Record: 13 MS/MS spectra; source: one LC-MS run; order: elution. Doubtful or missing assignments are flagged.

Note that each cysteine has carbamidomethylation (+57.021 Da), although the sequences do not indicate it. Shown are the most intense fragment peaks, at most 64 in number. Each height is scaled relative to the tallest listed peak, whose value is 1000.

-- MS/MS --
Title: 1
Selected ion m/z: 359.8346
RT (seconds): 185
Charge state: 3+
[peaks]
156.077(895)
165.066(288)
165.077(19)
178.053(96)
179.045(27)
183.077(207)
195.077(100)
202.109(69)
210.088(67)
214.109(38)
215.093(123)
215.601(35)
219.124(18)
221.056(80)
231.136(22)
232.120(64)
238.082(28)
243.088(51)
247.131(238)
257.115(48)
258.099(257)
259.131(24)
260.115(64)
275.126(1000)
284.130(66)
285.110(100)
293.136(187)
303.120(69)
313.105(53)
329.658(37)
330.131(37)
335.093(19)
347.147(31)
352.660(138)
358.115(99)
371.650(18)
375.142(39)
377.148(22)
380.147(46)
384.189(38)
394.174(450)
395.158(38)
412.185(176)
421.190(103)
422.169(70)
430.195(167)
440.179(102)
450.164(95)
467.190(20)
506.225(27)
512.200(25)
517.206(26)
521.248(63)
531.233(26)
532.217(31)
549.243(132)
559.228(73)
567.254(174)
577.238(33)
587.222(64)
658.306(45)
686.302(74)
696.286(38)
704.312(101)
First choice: no peptide assigned

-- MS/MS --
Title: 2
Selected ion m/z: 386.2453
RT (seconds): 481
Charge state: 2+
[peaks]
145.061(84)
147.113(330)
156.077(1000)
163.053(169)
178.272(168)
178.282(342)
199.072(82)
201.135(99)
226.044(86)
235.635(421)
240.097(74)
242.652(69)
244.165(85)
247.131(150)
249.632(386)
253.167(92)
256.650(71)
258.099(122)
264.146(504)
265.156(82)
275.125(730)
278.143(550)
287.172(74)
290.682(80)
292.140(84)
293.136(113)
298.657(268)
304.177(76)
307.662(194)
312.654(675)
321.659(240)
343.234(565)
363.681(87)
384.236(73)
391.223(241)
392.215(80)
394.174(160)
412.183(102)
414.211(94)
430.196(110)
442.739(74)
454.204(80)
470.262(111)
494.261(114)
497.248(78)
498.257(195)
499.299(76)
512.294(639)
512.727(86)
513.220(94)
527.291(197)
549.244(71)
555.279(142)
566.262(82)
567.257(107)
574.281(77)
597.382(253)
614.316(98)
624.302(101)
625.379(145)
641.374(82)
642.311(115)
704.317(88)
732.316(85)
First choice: unknown

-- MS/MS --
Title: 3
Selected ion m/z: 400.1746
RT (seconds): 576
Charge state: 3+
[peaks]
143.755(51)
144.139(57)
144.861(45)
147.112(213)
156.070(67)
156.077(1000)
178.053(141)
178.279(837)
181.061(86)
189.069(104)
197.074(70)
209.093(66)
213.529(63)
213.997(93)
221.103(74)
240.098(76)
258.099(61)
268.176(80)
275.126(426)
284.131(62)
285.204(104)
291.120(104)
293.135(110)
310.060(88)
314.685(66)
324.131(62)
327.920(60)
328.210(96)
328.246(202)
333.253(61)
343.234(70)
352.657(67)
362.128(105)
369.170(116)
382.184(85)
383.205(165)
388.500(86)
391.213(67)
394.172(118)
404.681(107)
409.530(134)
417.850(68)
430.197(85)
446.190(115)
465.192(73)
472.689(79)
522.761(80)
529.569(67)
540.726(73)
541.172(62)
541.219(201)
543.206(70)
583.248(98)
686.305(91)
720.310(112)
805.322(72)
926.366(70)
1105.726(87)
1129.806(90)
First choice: no confident match

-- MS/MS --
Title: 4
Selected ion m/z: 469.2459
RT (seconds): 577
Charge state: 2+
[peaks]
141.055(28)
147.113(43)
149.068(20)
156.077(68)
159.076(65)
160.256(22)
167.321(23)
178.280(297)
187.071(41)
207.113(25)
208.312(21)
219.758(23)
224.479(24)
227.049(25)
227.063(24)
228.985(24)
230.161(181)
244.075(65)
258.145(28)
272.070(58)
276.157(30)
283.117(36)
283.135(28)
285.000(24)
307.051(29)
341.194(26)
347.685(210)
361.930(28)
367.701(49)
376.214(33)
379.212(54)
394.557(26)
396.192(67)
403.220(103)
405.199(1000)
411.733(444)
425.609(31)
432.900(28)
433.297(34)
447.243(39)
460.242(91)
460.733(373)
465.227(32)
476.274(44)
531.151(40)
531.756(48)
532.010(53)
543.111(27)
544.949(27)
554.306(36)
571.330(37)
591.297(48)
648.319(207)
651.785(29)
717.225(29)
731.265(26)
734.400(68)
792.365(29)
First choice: unidentified

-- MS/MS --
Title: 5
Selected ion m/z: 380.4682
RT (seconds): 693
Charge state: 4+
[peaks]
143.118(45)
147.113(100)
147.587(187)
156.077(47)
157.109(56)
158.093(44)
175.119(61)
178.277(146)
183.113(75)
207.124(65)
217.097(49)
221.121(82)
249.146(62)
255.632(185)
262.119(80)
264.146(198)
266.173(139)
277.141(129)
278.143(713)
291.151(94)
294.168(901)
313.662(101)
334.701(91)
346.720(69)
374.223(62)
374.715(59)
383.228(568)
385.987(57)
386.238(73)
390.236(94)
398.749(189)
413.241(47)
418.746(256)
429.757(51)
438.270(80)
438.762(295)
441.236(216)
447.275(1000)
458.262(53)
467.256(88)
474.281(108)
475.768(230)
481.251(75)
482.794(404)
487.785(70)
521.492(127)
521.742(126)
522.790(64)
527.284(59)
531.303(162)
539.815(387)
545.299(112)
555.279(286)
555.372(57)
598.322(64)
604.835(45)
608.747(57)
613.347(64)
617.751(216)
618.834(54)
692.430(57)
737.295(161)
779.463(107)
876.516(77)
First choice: KEEAPPAKVPEVPK
Conf.: 60%
Peak assignments: y(1) (147.113), y(7)+++ (266.173), b(5)++ (278.143), y(6)++ (334.701), y(7)-NH3++ (390.236), y(7)++ (398.749), b(13)+++ (458.262), b(9)-NH3++ (467.256), y(9)-NH3++ (474.281), b(9)++ (475.768), y(9)++ (482.794), a(5) (527.284), b(5) (555.279), y(7)-NH3 (779.463)

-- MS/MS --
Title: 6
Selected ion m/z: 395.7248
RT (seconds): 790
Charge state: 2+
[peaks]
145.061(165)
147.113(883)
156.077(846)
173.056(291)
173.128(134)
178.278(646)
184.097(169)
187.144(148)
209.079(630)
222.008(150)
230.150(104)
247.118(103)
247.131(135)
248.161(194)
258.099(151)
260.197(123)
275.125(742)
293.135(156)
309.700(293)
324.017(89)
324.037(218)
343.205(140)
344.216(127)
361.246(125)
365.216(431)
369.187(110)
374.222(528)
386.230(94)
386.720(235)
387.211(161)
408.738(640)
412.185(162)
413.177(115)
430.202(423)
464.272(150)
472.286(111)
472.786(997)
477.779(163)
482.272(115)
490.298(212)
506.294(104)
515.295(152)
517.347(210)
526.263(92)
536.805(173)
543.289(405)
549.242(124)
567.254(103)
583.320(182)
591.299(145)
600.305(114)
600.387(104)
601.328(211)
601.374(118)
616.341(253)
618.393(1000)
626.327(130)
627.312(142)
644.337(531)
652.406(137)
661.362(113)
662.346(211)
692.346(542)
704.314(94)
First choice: SGERITK
Conf.: 75%
Peak assignments: b(2) (145.061), y(1) (147.113), y(2)-H2O (230.150), y(2) (248.161), y(6)-H2O++ (343.205), y(3)-NH3 (344.216), y(3) (361.246), precursor-H2O++ (386.720), precursor-NH3++ (387.211), b(4)-NH3 (413.177), b(4) (430.202), a(5) (515.295), y(4) (517.347), b(5)-NH3 (526.263), b(5) (543.289), a(6) (616.341), b(6)-H2O (626.327), b(6)-NH3 (627.312), b(6) (644.337)

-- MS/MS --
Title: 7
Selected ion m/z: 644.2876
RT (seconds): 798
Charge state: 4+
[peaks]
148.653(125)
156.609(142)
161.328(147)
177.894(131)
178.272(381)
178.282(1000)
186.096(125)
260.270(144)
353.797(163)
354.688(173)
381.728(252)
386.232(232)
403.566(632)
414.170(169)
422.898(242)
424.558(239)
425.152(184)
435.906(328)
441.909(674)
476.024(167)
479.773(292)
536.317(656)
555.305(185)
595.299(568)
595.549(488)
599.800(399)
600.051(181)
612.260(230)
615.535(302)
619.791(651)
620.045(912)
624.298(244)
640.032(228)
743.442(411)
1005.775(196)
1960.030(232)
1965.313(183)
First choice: no peptide assigned

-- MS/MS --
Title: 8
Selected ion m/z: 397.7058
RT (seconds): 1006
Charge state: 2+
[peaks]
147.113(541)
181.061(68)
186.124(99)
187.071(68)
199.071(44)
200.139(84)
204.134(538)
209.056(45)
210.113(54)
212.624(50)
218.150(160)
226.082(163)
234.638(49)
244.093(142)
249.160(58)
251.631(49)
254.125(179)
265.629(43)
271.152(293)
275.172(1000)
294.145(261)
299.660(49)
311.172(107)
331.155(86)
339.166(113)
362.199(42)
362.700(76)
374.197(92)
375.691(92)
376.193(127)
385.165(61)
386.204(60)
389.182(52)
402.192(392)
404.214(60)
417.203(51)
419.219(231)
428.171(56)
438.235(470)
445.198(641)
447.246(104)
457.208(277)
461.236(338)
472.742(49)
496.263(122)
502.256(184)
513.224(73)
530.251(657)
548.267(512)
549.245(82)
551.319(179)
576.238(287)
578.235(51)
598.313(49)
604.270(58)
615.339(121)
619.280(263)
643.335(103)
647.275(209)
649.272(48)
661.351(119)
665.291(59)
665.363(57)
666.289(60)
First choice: ENLYAGK
Conf.: 95%
Formula: C35H55N9O12; Error: +0.0 ppm; Protein: Claspin (CLSPN, Q9HAW4)
Peak assignments: y(1) (147.113), y(2)-H2O (186.124), y(2) (204.134), b(2)-H2O (226.082), b(2) (244.093), y(3) (275.172), b(3)-H2O (339.166), y(4) (438.235), y(5) (551.319), y(6) (665.363)
Probably mixed in: NRMQLSGEGAK [z=3] - y(2) (218.150), b(2) (271.152), b(3) (402.192), y(4) (404.214), y(5) (461.236), b(4) (530.251), y(6) (548.267), b(5) (643.335), y(7) (661.351)

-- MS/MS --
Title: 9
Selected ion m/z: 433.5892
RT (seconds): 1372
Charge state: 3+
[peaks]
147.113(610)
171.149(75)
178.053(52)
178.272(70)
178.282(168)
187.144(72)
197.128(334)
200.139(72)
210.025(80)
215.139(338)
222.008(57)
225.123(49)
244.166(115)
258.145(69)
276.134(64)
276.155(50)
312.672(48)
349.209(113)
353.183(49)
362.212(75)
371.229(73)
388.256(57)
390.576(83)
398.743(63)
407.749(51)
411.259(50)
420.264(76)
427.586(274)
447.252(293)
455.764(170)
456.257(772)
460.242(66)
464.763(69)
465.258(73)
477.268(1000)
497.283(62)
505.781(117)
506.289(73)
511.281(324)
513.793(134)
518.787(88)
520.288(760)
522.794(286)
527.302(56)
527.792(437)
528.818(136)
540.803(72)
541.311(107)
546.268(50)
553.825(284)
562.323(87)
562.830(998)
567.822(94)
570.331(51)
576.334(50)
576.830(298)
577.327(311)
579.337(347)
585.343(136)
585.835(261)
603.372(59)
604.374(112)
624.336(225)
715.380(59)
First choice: EIQRLRDQLK
Conf.: 99%
Formula: C55H99N19O17; Error: -0.7 ppm; Protein: Centrosomal protein of 55 kDa (CEP55, Q53EZ4)
Peak assignments: y(1) (147.113), a(2) (215.139), b(2)-H2O (225.123), b(3)-H2O (353.183), y(3)-NH3 (371.229), y(3) (388.256), y(9)+++ (390.576), b(6)++ (398.743), precursor-H2O+++ (427.586), b(7)-H2O++ (447.252), b(7)++ (456.257), b(8)-H2O++ (511.281), b(8)++ (520.288), y(8)++ (528.818), b(9)-H2O++ (567.822), b(9)++ (576.830), b(9)++ isotope (577.327)

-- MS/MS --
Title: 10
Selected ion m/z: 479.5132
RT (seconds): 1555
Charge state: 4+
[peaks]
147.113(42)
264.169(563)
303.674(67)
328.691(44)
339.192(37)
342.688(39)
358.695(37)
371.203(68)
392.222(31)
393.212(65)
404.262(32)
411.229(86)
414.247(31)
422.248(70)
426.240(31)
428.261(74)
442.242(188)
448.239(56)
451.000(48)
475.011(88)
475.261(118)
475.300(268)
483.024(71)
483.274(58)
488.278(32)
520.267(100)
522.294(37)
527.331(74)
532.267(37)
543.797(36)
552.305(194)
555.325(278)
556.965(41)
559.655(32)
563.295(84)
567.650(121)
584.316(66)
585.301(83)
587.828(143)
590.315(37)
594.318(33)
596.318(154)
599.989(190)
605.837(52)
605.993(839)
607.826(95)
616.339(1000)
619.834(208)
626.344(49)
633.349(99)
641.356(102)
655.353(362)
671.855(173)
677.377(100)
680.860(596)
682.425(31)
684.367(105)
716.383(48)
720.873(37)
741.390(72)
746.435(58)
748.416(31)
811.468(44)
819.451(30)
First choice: unknown

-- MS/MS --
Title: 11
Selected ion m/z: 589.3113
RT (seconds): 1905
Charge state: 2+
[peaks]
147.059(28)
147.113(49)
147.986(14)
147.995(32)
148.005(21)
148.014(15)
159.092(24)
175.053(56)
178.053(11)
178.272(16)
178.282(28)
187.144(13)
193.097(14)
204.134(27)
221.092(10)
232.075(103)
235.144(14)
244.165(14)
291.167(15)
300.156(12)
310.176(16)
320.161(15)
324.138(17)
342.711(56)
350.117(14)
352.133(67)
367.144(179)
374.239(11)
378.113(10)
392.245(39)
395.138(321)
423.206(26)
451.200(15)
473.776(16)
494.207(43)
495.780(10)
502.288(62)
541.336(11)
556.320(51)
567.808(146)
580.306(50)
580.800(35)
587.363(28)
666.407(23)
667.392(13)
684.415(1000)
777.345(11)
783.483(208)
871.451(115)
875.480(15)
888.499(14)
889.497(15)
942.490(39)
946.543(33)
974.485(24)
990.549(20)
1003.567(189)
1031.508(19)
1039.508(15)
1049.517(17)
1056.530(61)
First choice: unassigned

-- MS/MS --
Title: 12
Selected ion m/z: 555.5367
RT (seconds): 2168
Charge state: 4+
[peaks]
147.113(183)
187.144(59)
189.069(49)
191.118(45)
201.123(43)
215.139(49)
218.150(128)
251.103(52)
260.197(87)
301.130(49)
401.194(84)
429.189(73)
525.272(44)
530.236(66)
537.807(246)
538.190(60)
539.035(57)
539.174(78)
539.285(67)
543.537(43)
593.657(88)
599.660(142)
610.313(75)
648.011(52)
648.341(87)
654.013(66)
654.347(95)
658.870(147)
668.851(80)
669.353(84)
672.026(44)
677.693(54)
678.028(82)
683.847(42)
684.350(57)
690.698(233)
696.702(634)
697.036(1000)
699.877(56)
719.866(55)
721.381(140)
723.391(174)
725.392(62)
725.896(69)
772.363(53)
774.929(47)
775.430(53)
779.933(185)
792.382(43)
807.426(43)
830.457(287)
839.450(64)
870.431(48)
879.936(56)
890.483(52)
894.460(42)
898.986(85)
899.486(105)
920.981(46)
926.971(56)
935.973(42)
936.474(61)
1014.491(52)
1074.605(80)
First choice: MGAYHTIELEPNRQFTLAK
Conf.: 99%
Formula: C99H155N27O29S; Error: -1.3 ppm
Peak assignments: y(1) (147.113), b(2) (189.069), y(2)-NH3 (201.123), y(2) (218.150), internal GAYH (429.189), y(9)++ (537.807), y(15)+++ (599.660), y(16)+++ (654.013), y(16)+++ isotope (654.347), y(11)++ (658.870), y(17)+++ (677.693), y(17)+++ isotope (678.028), y(18)+++ (696.702), y(18)+++ isotope (697.036), y(12)++ (723.391), y(13)++ (779.933), y(14)++ (830.457), y(15)++ (898.986), y(15)++ isotope (899.486), y(9) (1074.605)

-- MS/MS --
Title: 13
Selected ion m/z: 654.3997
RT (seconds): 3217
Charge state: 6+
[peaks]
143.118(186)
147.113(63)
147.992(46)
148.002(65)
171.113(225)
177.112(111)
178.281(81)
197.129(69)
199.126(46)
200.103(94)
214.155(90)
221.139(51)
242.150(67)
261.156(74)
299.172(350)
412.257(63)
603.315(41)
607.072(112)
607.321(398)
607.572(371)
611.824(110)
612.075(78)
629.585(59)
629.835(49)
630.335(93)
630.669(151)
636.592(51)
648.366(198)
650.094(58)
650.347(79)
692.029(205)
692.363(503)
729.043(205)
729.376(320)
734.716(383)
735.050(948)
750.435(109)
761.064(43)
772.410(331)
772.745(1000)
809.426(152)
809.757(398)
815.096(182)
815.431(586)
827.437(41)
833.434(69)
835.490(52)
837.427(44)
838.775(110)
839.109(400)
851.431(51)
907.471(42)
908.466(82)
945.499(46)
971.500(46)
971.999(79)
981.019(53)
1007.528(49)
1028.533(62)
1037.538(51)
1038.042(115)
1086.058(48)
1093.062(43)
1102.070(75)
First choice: unknown

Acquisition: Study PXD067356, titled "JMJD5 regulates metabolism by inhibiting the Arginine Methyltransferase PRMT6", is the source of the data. Species in the dataset: Homo sapiens and Mus musculus. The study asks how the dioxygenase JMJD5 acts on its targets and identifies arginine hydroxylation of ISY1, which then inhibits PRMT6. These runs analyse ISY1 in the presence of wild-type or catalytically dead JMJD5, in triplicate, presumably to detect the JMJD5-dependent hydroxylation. Proteins were cut into peptides with trypsin. Acquisition details: instrument Orbitrap Fusion Lumos, fragmentation HCD.